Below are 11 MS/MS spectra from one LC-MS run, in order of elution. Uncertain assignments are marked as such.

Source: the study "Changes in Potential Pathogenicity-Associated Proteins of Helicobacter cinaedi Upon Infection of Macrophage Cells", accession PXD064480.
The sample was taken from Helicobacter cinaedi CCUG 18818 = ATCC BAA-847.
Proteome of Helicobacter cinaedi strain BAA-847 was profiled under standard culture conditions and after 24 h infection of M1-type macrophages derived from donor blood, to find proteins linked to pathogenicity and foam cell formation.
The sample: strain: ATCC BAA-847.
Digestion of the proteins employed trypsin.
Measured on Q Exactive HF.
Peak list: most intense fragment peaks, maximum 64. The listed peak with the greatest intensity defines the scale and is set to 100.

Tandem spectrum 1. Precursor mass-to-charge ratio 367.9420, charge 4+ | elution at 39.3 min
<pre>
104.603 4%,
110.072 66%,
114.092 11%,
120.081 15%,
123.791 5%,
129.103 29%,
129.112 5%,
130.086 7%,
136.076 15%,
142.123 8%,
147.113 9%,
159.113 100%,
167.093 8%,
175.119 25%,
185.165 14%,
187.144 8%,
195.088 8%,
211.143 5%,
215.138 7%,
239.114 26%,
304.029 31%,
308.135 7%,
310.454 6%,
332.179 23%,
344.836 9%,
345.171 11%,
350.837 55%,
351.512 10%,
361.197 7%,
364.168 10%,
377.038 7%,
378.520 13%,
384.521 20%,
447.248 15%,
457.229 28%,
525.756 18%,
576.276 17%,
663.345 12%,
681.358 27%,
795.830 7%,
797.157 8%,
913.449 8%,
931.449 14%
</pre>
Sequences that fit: unassigned

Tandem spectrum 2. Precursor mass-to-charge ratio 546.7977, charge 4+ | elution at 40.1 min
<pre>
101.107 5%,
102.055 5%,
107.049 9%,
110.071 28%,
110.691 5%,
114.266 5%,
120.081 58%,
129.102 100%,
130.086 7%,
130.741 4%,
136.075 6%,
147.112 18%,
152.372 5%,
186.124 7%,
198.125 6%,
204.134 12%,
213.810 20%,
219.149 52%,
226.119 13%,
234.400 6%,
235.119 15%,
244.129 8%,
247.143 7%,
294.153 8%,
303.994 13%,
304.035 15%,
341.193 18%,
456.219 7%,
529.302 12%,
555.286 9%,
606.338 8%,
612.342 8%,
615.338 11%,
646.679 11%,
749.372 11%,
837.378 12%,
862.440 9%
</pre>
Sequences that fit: no reliable match

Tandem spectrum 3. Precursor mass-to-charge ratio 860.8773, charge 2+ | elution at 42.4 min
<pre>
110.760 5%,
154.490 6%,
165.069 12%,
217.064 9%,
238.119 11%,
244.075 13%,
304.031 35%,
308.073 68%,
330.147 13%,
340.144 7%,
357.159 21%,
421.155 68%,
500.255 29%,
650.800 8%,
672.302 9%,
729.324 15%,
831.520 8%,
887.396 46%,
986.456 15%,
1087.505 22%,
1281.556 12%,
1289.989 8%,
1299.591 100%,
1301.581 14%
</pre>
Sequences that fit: no reliable match

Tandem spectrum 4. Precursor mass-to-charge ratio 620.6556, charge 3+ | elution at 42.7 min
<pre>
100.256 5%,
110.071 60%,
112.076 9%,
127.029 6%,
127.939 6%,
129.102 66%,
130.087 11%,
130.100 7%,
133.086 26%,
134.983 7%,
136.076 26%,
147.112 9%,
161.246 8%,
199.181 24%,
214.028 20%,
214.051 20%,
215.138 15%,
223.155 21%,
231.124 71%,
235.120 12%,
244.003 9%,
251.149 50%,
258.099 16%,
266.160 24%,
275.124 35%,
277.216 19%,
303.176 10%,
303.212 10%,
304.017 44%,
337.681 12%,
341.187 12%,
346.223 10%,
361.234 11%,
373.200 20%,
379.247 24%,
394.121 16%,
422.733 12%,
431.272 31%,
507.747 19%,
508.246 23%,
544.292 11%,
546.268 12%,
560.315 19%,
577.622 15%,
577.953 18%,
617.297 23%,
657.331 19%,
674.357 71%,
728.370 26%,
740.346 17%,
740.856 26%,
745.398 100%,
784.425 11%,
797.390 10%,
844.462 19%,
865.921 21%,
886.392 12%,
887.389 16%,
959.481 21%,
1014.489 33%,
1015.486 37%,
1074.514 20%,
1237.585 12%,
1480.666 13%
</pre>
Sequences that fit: no reliable match

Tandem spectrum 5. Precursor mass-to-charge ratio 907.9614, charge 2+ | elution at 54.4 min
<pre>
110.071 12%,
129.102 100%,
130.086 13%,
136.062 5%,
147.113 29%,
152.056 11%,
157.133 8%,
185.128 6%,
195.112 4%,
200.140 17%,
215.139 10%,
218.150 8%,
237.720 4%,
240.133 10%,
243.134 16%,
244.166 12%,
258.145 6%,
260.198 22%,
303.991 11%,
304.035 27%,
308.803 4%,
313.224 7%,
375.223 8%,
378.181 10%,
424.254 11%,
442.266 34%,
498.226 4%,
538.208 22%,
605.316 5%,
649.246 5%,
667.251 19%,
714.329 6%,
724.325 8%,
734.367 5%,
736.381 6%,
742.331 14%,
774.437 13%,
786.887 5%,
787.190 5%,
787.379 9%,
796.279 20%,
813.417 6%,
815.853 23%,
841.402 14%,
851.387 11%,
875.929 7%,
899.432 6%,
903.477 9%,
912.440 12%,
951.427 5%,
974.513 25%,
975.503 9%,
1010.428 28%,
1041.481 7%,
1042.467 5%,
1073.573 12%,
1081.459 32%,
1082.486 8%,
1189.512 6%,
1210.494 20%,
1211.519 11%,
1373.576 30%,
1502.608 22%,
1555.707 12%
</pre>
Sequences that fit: none found
Several fragments fit a peptide of similar m/z: LAKEYEATLEEC(cam)C(cam)AK/2 at m/z 907.92, with y1 147.113, b2 185.128, y2 218.150, b3 313.224, y3 378.181, b4 442.266, y4 538.208, y5 667.251, b6 734.367, y8 1010.428, y9 1081.459, y11 1373.576, y12 1502.608

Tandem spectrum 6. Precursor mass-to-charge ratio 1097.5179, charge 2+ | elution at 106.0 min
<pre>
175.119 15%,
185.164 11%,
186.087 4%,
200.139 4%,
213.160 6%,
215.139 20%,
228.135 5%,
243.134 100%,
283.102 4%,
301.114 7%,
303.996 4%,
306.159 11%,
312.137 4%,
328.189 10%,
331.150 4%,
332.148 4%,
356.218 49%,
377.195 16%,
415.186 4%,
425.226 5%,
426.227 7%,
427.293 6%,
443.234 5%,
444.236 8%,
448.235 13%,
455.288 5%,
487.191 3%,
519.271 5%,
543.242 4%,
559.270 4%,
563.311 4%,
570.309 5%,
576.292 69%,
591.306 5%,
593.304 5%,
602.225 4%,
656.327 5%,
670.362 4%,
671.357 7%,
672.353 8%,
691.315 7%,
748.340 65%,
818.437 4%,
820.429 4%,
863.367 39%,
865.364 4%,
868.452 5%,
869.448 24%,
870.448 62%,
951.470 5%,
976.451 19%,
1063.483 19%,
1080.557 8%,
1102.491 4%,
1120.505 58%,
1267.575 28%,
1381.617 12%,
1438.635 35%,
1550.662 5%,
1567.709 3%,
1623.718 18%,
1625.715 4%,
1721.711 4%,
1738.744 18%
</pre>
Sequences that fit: none found

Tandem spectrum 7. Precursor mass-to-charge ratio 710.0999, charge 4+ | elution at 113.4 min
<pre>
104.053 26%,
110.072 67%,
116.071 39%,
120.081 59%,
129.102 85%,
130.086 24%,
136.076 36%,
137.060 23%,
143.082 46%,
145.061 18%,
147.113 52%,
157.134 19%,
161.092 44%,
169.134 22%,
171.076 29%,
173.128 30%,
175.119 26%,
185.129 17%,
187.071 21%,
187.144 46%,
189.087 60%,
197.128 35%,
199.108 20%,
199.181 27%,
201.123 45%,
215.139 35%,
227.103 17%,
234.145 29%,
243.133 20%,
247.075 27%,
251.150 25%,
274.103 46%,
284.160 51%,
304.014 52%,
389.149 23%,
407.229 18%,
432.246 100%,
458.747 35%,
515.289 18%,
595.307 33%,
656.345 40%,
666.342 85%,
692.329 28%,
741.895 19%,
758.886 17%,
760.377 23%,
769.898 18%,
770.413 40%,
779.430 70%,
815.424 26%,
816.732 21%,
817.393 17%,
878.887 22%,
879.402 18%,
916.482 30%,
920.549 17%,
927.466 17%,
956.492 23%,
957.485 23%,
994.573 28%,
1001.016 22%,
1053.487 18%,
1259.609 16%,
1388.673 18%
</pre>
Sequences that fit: no confident match

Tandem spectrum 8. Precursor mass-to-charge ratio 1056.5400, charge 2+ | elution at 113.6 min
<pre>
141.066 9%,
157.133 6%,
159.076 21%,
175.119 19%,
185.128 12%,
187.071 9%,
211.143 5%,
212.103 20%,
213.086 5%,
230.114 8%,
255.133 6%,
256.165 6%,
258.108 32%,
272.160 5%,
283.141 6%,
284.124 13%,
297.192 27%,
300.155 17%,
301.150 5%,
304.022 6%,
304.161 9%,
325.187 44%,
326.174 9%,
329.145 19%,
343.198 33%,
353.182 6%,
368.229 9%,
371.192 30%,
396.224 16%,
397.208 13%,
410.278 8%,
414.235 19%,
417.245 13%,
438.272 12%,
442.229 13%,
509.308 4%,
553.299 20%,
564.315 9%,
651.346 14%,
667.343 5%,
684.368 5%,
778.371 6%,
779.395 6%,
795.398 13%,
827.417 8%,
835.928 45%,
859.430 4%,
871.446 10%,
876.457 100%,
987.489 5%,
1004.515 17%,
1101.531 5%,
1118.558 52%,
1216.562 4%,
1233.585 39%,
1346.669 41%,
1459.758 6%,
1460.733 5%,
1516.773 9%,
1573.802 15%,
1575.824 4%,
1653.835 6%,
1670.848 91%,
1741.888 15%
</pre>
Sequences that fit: no confident match

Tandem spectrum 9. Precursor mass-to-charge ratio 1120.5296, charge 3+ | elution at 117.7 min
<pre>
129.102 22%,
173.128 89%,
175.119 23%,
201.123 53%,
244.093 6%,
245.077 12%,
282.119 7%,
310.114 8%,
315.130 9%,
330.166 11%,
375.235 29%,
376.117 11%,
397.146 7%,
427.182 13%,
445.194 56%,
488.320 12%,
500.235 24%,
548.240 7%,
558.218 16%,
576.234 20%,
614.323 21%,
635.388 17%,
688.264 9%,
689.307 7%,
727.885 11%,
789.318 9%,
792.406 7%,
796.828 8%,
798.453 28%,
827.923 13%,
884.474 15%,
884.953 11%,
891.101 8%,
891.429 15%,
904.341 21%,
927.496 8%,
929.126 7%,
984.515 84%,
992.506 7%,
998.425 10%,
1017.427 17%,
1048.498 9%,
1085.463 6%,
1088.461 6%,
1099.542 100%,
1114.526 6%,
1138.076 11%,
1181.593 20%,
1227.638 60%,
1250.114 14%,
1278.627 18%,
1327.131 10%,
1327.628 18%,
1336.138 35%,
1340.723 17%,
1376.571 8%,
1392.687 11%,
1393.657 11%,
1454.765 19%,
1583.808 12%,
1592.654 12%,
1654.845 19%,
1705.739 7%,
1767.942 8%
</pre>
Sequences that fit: no peptide assigned

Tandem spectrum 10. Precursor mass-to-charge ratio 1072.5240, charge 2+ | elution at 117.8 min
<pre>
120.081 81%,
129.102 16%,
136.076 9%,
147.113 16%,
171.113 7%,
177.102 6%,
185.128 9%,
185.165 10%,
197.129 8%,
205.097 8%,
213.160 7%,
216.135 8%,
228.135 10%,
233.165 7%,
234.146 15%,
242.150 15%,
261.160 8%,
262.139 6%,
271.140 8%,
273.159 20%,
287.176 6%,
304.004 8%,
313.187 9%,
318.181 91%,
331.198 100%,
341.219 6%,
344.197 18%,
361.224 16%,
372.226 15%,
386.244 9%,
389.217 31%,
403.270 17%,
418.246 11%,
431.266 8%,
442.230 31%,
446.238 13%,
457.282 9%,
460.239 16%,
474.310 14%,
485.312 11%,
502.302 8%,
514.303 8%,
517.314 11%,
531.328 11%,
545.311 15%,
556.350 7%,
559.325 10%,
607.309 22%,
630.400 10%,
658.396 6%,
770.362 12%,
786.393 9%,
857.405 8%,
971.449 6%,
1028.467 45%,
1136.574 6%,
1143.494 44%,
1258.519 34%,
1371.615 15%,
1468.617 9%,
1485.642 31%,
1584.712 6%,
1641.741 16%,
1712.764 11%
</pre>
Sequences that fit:
  M(ox)KIGVM(ox)GYGSPETTTGGNALK (0.85)
Fragment assignments: [(129.102, "y1-H2O"), (136.076, "imm Y"), (147.113, "y1"), (361.224, "a3"), (389.217, "b3"), (418.246, "a4"), (446.238, "b4"), (502.302, "y5"), (517.314, "a5"), (545.311, "b5"), (559.325, "y6")]

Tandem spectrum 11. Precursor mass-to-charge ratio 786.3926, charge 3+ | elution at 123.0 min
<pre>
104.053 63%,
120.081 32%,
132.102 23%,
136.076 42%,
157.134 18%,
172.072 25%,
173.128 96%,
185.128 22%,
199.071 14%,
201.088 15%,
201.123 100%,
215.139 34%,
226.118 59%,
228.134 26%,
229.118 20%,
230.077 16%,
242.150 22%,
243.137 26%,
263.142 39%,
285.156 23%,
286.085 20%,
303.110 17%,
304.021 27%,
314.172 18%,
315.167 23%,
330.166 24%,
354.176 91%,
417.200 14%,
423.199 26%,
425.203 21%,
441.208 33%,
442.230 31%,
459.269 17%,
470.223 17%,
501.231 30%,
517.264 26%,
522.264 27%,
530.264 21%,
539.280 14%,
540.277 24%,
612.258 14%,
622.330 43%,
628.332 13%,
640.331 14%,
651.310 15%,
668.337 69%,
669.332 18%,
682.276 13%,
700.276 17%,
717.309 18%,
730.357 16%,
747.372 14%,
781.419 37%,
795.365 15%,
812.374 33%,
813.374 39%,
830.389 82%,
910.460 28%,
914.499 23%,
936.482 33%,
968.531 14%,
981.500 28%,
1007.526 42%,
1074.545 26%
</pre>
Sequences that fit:
  SLESADNLPQQSVQIEALGNML (0.90)
Fragment assignments: [(104.053, "imm M"), (132.102, "y1"), (173.128, "a2"), (201.123, "b2"), (242.150, "internal ALG"), (263.142, "y2"), (285.156, "internal LGN"), (303.110, "internal GNM"), (314.172, "internal IEA"), (315.167, "internal QSV"), (330.166, "b3"), (354.176, "internal PQQ"), (417.200, "b4"), (441.208, "internal PQQS"), (442.230, "internal QIEA"), (470.223, "b5-H2O"), (530.264, "y5-NH3"), (540.277, "internal PQQSV"), (668.337, "internal PQQSVQ"), (700.276, "b7-NH3"), (717.309, "b7"), (747.372, "y7"), (812.374, "b8-H2O"), (813.374, "b8-NH3"), (830.389, "b8")]